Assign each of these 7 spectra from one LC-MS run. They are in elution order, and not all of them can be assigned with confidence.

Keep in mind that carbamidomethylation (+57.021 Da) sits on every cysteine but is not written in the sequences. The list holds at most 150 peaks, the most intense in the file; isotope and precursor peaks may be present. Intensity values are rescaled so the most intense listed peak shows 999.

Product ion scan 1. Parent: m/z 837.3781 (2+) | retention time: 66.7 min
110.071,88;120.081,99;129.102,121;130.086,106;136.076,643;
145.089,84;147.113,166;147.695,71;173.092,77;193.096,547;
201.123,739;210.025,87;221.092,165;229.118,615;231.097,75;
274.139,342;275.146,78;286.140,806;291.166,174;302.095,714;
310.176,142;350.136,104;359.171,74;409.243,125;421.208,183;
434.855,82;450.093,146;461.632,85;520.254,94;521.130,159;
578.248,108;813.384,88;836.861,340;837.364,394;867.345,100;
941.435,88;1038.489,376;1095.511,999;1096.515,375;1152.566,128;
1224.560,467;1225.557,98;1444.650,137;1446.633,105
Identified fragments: 147.113 y(1) +K | 409.243 y(3) +YV | 941.435 y(8) | 1038.489 y(9) +P | 1095.511 y(10) +G | 1224.560 y(11) +E | 1444.650 y(13) +GY | 229.118 b(2) +DI | 286.140 b(3) +G | 578.248 b(5) +YE | 129.102 y(1)-H2O | 130.086 y(1)-NH3 | 201.123 a(2) | 193.096 internal-GY-CO | 221.092 internal-GY | 350.136 internal-GYE | 136.076 immonium Y | 1096.515 y(10) isotope | 1225.557 y(11) isotope
Likeliest peptide: DIGYEGPNGTMEYVK via the M+1 peak
Match confidence: secure, 98%
Mods: none
Elemental formula: C73H109N17O26S
Intensity explained: 63%
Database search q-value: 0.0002

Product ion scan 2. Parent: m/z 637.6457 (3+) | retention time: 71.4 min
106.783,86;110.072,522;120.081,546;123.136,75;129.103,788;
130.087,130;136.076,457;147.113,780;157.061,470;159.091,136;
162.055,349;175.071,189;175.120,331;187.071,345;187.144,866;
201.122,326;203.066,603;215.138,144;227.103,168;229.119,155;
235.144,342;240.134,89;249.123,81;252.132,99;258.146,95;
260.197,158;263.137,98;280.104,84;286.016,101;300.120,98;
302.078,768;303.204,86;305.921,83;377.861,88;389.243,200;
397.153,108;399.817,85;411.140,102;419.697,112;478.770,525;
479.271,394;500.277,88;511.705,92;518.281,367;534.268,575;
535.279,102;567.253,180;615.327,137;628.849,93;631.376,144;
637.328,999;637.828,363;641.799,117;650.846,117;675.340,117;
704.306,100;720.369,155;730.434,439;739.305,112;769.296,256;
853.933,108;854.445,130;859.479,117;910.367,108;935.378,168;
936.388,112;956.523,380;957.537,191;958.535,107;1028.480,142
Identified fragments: 147.113 y(1) +K | 389.243 y(3) +LE | 518.281 y(4) +E | 631.376 y(5) +L | 730.434 y(6) +V | 859.479 y(7) +E | 956.523 y(8) +P | 478.770 y(8)^2 | 853.933 y(16)^2 | 203.066 b(2) +SD | 129.103 y(1)-H2O | 130.087 y(1)-NH3 | 258.146 y(2)-H2O | 500.277 y(4)-H2O | 935.378 b(10)-H2O | 175.071 a(2) | 110.072 immonium H | 479.271 y(8)^2 isotope | 936.388 b(10)-H2O isotope
Likeliest peptide: SDSGDHLGPSPEVLELEK via the M+2 peak
Match confidence: secure, 99%
Mods: none
Elemental formula: C81H129N21O32
Intensity explained: 35%
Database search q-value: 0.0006

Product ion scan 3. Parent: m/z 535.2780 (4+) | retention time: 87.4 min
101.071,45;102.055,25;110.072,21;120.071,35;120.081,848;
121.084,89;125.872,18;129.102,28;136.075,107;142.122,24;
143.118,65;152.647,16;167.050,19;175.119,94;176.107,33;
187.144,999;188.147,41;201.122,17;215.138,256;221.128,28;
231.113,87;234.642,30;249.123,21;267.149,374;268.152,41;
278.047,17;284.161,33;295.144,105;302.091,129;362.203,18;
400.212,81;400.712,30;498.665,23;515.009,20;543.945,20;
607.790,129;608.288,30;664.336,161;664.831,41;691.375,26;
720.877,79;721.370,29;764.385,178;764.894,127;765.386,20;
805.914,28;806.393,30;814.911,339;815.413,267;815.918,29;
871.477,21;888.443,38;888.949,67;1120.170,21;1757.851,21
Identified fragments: 175.119 y(1) +R | 234.642 y(3)^2 +HR | 400.212 y(6)^2 +TTE | 607.790 y(9)^2 +YHD | 664.336 y(10)^2 +L | 720.877 y(11)^2 +L | 764.385 y(12)^2 +S | 814.911 y(13)^2 +T | 888.443 y(14)^2 +F | 215.138 b(2) +TL | 362.203 b(3) +F | 805.914 y(13)-H2O^2 | 806.393 y(13)-NH3^2 | 1757.851 y(14)-H2O | 187.144 a(2) | 201.122 internal-SL | 221.128 internal-FT-CO | 231.113 internal-FT-H2O | 249.123 internal-FT | 267.149 internal-FF-CO | 295.144 internal-FF | 102.055 immonium E | 110.072 immonium H | 120.081 immonium F | 136.075 immonium Y | 121.084 immonium F isotope | 188.147 a(2) isotope | 268.152 internal-FF-CO isotope | 400.712 y(6)^2 isotope | 608.288 y(9)^2 isotope | 815.413 y(13)^2 isotope | 815.918 y(13)^2 2nd isotope | 888.949 y(14)^2 isotope
Likeliest peptide: TLFFTSLLYHDTTEHRR via the M+1 peak
Match confidence: secure, 99%
Mods: none
Elemental formula: C97H145N27O28
Intensity explained: 85%
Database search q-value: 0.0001

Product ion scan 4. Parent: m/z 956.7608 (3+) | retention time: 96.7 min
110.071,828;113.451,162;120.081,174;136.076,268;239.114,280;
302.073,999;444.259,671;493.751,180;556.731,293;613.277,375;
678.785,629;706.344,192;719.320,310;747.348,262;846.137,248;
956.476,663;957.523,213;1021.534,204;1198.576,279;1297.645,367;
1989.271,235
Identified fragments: 239.114 b(2) +HT | 556.731 b(9)^2 | 613.277 b(10)^2 +L | 678.785 b(11)^2 +M | 747.348 y(13)-H2O^2 | 719.320 b(12)-H2O^2 | 110.071 immonium H | 136.076 immonium Y
Likeliest peptide: HTNAYLDCHLMVTNPMDYVDQMAK via the M+1 peak
Match confidence: uncertain, 60%
Alternative assignments: something unlisted (uncertain, 40%)

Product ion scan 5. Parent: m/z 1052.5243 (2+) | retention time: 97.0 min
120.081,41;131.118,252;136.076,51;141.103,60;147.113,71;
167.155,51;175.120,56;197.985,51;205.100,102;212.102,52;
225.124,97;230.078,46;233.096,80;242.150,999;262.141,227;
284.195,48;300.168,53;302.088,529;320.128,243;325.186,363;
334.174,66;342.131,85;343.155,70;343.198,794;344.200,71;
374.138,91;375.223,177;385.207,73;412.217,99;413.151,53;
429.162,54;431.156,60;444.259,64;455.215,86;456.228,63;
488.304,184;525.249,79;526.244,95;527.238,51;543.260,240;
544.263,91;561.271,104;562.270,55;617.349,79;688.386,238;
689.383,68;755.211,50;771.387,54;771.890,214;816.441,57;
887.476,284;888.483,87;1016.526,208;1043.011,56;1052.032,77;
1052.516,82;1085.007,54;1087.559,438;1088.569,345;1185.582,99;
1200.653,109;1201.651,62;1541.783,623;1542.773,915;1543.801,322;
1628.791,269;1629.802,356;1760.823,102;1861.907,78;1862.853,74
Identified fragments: 147.113 y(1) +K | 262.141 y(2) +D | 375.223 y(3) +L | 488.304 y(4) +L | 617.349 y(5) +E | 688.386 y(6) +A | 816.441 y(7) +Q | 887.476 y(8) +A | 1016.526 y(9) +E | 1087.559 y(10) +A | 1200.653 y(11) +I | 1541.783 y(14) +PDE | 771.387 y(14)^2 | 1628.791 y(15) +S | 242.150 b(2) +LQ | 343.198 b(3) +T | 561.271 b(5) +MS | 225.124 b(2)-NH3 | 325.186 b(3)-H2O | 456.228 b(4)-H2O | 543.260 b(5)-H2O | 1043.011 parent-NH3^2 | 205.100 internal-TM-CO | 233.096 internal-TM | 320.128 internal-TMS | 342.131 internal-PDE | 385.207 internal-IAEA | 429.162 internal-SPDE | 431.156 internal-MSPD | 455.215 internal-PDEI | 344.200 b(3) isotope | 544.263 b(5)-H2O isotope | 562.270 b(5) isotope | 771.890 y(14)^2 isotope | 888.483 y(8) isotope | 1088.569 y(10) isotope | 1201.651 y(11) isotope | 1629.802 y(15) isotope
Likeliest peptide: LQTMSPDEIAEAQAELLDK via the M+2 peak
Match confidence: secure, 99%
Mods: none
Elemental formula: C89H148N22O34S
Intensity explained: 67%
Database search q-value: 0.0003

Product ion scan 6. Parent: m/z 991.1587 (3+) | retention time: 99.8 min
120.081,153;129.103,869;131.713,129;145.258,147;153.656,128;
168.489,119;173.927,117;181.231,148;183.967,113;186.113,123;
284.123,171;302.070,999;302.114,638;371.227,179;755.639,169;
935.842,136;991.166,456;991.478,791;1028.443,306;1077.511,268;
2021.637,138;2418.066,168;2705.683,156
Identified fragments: 1028.443 y(8) | 1077.511 y(18)^2 | 371.227 b(3) +KIE | 120.081 immonium F
Likeliest peptide: KIEIDAFPTLMLYNHGVPM[+15.9949]EYYGPR via the M+1 peak
Match confidence: uncertain, 60%
Alternative assignments: something unlisted (uncertain, 40%)

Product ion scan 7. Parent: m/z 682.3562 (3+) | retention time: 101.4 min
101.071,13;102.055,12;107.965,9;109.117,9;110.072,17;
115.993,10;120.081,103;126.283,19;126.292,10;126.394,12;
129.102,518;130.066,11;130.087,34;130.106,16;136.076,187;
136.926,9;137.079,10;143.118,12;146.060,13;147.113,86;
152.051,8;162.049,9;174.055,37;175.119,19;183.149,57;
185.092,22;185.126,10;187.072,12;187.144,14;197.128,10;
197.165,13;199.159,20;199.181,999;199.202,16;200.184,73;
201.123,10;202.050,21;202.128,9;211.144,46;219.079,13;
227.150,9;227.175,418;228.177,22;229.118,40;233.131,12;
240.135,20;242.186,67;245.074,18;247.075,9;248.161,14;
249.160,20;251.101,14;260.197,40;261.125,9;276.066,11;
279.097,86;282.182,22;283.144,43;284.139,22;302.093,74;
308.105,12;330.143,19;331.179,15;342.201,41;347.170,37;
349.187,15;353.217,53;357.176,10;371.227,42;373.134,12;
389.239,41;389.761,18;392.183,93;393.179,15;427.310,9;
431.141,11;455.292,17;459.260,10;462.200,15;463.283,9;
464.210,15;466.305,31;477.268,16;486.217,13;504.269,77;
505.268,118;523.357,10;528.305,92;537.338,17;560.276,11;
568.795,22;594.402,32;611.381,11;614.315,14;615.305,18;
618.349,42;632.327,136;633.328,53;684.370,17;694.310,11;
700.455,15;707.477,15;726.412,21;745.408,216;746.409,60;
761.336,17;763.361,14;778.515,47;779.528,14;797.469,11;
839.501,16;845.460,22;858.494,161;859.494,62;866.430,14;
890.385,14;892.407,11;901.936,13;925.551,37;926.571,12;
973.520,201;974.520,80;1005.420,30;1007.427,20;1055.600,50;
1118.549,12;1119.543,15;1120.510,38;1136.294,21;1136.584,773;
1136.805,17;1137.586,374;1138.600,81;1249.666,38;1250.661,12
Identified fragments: 147.113 y(1) +K | 349.187 y(2) +W[+15.9949] | 464.210 y(3) +D | 763.361 y(6) +GEL | 892.407 y(7) +E | 1007.427 y(8) +D | 1120.510 y(9) +I | 242.186 b(2) +IK | 523.357 b(5) +PLA | 594.402 b(6) +A | 707.477 b(7) +L | 778.515 b(8) +A | 389.761 b(8)^2 | 925.551 b(9) +M[+15.9949] | 463.283 b(9)^2 | 129.102 y(1)-H2O | 130.087 y(1)-NH3 | 560.276 y(4)-NH3 | 102.055 immonium E | 130.106 y(1)-H2O isotope
Likeliest peptide: IKPLAALAM[+15.9949]IDEGELDW[+15.9949]K
Match confidence: uncertain, 40%
Alternative assignments: something unlisted (uncertain, 60%)

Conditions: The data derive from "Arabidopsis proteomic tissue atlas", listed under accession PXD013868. Species of origin: Arabidopsis thaliana. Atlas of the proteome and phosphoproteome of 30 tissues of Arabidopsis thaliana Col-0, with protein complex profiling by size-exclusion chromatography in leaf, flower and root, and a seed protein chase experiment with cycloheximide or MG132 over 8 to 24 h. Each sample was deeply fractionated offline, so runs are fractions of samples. Recorded for this sample: strain: Columbia-0; genotype: wild type. The proteins had been digested by trypsin. The measurements used Q Exactive HF as the mass spectrometer and HCD for fragmentation.